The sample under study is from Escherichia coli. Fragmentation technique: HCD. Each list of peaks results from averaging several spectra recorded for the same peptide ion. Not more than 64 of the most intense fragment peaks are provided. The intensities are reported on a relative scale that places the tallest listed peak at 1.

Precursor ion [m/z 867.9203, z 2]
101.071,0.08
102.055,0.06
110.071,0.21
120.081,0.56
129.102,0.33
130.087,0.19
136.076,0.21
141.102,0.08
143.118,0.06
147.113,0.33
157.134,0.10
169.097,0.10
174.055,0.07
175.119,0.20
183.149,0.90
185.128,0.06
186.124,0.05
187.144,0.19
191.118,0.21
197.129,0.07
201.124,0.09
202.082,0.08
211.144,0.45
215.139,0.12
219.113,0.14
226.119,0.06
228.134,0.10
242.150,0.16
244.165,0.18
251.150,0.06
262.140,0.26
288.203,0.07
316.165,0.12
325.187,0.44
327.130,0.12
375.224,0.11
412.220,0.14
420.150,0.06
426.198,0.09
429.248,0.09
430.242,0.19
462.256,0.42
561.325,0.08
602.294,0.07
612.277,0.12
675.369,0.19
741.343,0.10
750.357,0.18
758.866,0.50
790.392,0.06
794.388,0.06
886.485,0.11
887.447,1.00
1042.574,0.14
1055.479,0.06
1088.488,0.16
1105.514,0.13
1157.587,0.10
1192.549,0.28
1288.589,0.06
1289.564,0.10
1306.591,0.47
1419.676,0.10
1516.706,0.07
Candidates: {"FAPLNSW[Dioxidation]PDNVSLDK": "high, 99%"}
Modifications: dioxidation on W7
Elemental formula: C78H115N19O26
Bond coverage: 14 of 14
Source protein: Catalase-peroxidase (katG, P13029)
Protein's organism: Escherichia coli
Order not shown by the fragments: none
Peak annotations:
ion	m/z
y(1)	147.11
y(2)	262.14
y(3)	375.22
y(4)	462.26
y(5)	561.33
y(6)	675.37
y(7)	790.39
y(8)	887.45
y(9)	1105.51
y(10)	1192.55
y(11)	1306.59
y(12)	1419.68
y(13)^2	758.87
y(14)^2	794.39
b(2)	219.11
b(3)	316.17
b(4)	429.25
y(1)-H2O	129.10
y(1)-NH3	130.09
y(9)-NH3	1088.49
y(11)-H2O	1288.59
y(11)-NH3	1289.56
y(13)-NH3^2	750.36
a(2)	191.12
internal AP-CO	141.10
internal AP	169.10
internal PL-CO	183.15
internal SL	201.12
internal NS	202.08
internal PL	211.14
internal LN	228.13
internal PLN	325.19
internal PDN	327.13
internal PLNS	412.22
internal NSW[Dioxidation]	420.15
internal PDNV	426.20
immonium F	120.08